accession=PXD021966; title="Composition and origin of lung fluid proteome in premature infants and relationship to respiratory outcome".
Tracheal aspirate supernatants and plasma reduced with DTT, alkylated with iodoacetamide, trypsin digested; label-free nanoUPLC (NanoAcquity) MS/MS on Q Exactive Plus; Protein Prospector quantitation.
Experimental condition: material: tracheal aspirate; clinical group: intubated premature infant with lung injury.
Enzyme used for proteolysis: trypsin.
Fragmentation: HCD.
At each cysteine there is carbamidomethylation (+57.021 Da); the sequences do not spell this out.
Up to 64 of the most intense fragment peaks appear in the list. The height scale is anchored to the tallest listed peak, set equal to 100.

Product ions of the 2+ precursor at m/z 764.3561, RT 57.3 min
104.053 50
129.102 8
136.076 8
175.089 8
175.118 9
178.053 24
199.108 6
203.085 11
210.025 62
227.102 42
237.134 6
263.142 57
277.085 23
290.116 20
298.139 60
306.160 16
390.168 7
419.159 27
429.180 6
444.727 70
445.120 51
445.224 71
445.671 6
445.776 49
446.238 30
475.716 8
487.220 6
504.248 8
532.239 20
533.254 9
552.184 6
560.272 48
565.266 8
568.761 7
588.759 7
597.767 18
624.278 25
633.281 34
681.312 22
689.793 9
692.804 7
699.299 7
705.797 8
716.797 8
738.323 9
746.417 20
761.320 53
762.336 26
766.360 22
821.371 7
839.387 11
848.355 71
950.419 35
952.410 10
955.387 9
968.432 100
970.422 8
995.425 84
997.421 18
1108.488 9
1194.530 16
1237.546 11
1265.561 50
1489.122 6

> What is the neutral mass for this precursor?
From (m/z − 1.00728) × 2 we get 1526.698 Da.

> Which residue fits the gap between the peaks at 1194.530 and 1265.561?
A difference of 71.031 is observed; it matches alanine (A), residue mass 71.037.

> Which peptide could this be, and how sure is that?
  VHVSEEGTEPEAML, almost certain

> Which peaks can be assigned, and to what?
263.142: y2; 560.272: y5; 237.134: b2; 681.312: b6; 839.387: b8; 968.432: b9; 533.254: b10++; 1194.530: b11; 597.767: b11++; 1265.561: b12; 633.281: b12++; 821.371: b8-H2O; 950.419: b9-H2O; 475.716: b9-H2O++; 588.759: b11-H2O++; 624.278: b12-H2O++; 689.793: b13-H2O++; 298.139: PEA internal; 429.180: PEAM internal; 104.053: immonium M

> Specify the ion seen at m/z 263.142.
The annotation at m/z 263.142 is y2, which stands for the last 2 residues (ML), charge 1+.

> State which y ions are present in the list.
y2 and y5.

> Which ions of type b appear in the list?
b2, b6, b8, b9, b10, b11 and b12.